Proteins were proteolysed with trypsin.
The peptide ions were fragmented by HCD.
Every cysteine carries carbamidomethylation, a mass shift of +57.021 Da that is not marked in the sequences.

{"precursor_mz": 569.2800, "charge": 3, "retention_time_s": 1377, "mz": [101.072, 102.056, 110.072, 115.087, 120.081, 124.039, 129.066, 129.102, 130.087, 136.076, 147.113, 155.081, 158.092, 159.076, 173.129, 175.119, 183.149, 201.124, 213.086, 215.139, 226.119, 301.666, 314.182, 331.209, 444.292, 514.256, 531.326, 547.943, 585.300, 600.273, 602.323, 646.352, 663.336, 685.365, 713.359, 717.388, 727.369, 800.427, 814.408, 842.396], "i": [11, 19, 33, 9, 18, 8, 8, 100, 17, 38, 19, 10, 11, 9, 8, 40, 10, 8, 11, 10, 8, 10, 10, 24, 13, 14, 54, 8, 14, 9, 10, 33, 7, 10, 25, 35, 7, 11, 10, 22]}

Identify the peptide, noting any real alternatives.
IERDAQEM[+15.9949]ADSLGVR [99%]

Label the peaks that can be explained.
175.12 [y1 +R]; 331.21 [y3 +GV]; 444.29 [y4 +L]; 531.33 [y5 +S]; 646.35 [y6 +D]; 717.39 [y7 +A]; 585.30 [b5]; 713.36 [b6 +Q]; 842.40 [b7 +E]; 158.09 [y1-NH3]; 314.18 [y3-NH3]; 800.43 [y8-CH4SO]; 215.14 [a2]; 685.37 [a6]; 814.41 [a7]; 547.94 [precursor-CH4SO+++]; 173.13 [SL-CO internal]; 201.12 [SL internal]; 101.07 [immonium Q]; 102.06 [immonium E]

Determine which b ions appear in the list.
b5, b6 and b7.

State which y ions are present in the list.
y1, y3, y4, y5, y6 and y7.

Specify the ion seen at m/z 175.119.
That peak, m/z 175.119, is y1: the last residue (R), charge 1+.

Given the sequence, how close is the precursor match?
With a calculated m/z of 569.2773, the error comes to +4.7 ppm.